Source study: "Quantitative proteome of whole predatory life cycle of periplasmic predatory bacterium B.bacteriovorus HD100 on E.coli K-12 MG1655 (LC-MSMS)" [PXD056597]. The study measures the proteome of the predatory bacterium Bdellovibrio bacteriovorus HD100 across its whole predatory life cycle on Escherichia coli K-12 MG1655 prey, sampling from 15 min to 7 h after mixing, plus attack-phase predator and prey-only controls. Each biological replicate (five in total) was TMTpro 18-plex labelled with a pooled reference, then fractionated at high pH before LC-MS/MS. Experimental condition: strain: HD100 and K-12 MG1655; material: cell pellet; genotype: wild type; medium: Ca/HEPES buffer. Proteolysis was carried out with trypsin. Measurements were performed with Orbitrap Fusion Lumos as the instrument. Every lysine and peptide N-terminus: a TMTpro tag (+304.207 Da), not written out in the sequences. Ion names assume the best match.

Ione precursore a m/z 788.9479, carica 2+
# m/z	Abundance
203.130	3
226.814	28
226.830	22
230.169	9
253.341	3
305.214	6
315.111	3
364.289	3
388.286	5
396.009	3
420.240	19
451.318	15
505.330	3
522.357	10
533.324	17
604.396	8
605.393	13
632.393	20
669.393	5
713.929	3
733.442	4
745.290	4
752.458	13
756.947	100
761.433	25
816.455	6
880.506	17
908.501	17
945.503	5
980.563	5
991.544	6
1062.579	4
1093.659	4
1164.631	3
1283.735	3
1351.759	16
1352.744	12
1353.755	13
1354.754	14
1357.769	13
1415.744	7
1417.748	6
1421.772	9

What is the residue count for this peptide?
Residue count: 8.

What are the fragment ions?
451.32 (y1+ +K), 522.36 (y2+ +A), 669.39 (y3+ +M[Oxidation]), 816.46 (y4+ +F), 945.50 (y5+ +E), 420.24 (b1+ +D), 533.32 (b2+ +L), 632.39 (b3+ +V), 761.43 (b4+ +E), 908.50 (b5+ +F), 605.39 (y3-CH4SO+), 752.46 (y4-CH4SO+), 1093.66 (y7-CH4SO+), 991.54 (b6-CH4SO+), 1062.58 (b7-CH4SO+), 505.33 (a2+), 604.40 (a3+), 733.44 (a4+), 880.51 (a5+), 756.95 (parent-CH4SO++), 305.21 (intact tag)

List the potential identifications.
DLVEFM[Oxidation]AK
Assignment confidence: near certain

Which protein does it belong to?
RNA-binding protein KhpA (khpA, Q6ML95), residues 10 to 17.

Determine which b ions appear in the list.
b1, b2, b3, b4 and b5.